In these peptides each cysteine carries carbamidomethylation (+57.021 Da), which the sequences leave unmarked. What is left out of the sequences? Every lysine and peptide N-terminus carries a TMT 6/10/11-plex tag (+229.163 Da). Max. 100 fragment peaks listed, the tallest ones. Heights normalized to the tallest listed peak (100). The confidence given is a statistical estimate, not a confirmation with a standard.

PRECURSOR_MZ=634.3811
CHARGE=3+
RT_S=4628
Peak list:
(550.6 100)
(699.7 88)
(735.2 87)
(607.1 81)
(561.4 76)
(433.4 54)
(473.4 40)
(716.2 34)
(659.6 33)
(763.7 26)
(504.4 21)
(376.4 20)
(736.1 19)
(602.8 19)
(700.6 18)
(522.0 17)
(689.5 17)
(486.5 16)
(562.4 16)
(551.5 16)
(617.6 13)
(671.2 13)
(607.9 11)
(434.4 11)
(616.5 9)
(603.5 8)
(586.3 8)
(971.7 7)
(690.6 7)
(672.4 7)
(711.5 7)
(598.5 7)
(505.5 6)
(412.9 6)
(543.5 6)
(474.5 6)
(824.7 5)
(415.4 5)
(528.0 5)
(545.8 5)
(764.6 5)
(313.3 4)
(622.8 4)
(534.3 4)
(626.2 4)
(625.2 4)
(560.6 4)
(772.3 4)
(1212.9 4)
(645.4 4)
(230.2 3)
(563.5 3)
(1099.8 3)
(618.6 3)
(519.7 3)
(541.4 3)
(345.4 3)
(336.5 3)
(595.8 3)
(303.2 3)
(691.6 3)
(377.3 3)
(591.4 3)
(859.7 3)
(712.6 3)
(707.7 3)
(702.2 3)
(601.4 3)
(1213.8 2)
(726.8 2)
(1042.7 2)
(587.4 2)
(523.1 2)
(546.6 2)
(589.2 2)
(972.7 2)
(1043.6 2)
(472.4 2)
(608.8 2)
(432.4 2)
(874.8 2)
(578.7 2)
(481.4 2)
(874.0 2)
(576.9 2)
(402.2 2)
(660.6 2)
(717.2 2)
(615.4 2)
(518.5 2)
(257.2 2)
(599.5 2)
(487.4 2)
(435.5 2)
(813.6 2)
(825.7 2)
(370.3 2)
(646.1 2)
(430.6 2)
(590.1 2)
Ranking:
* APTVILM[Oxidation]AGLQGAGK, confident
Molecular formula: C79[13C]8H151N19[15N]2O23S
Calculated mass: 1900.1221 Da
Bond coverage: 11 of 14
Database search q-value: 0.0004
Peak annotations: 550.6 is b(9)^2; 699.7 is b(12)^2; 735.2 is b(13)^2; 607.1 is b(10)^2; 561.4 is y(4); 433.4 is y(2); 763.7 is b(14)^2; 504.4 is y(3); 376.4 is y(1); 522.0 is b(8)^2; 689.5 is y(5); 486.5 is b(7)^2; 562.4 is y(4) isotope; 671.2 is b(11)^2; 434.4 is y(2) isotope; 971.7 is b(7); 690.6 is y(5) isotope; 711.5 is b(5); 598.5 is b(4); 505.5 is y(3) isotope; 543.5 is y(4)-18; 824.7 is b(6); 415.4 is y(2)-18; 1212.9 is b(10); 1099.8 is b(9); 377.3 is y(1) isotope; 859.7 is y(7); 712.6 is b(5) isotope; 1213.8 is b(10) isotope; 1042.7 is b(8); 972.7 is b(7) isotope; 599.5 is b(4) isotope; 825.7 is b(6) isotope

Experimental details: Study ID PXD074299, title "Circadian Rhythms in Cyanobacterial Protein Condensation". The sample under study is from Synechococcus elongatus PCC 7942 = FACHB-805. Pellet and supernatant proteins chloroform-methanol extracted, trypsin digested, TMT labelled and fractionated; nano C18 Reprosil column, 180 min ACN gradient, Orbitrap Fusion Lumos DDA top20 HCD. Experimental condition: strain: PCC 7942; time: dusk; extract: soluble supernatant fraction. Proteins were subjected to digestion with trypsin. Fragment spectra were generated by CID and measured on Orbitrap Fusion Lumos. MS2 resolution: low (0.5 m/z tolerance).